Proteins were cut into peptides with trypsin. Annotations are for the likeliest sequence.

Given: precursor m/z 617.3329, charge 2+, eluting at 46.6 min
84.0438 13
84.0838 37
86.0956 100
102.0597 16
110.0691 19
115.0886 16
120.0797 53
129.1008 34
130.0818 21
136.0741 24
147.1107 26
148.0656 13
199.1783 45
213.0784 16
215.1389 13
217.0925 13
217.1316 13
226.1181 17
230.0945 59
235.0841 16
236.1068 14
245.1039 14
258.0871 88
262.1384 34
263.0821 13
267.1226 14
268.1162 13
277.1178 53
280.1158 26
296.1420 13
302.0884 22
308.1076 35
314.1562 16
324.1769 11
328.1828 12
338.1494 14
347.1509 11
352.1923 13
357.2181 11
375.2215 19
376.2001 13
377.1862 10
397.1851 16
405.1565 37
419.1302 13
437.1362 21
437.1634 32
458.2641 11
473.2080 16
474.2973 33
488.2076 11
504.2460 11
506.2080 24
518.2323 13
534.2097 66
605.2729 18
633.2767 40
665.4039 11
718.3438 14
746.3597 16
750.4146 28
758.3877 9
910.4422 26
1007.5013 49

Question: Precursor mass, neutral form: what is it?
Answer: That works out to 1232.651 Da: (m/z − 1.00728) × 2.

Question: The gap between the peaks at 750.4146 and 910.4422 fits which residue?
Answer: It works out to 160.0276, which fits cysteine (C) with carbamidomethylation (residue mass 160.0306).

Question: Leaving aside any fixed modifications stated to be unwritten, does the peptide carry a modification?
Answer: Yes. The peptide carries the following: carbamidomethylation on C4.

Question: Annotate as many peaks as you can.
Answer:
- y1, 147.1107
- y2, 262.1384
- y3, 375.2215
- y4, 474.2973
- y6, 750.4146
- y7, 910.4422
- y8, 1007.5013
- y8++, 504.2460
- y3-H2O, 357.2181
- a2, 199.1783
- internal PC(+57.02)FEV, 633.2767
- internal PC(+57.02)FEVL, 746.3597
- Imm-E-H2O, 84.0438
- Imm-L/I, 86.0956
- Imm-F, 120.0797

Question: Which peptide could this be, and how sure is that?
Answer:
1. ILPC(+57.02)FEVLDK [very high]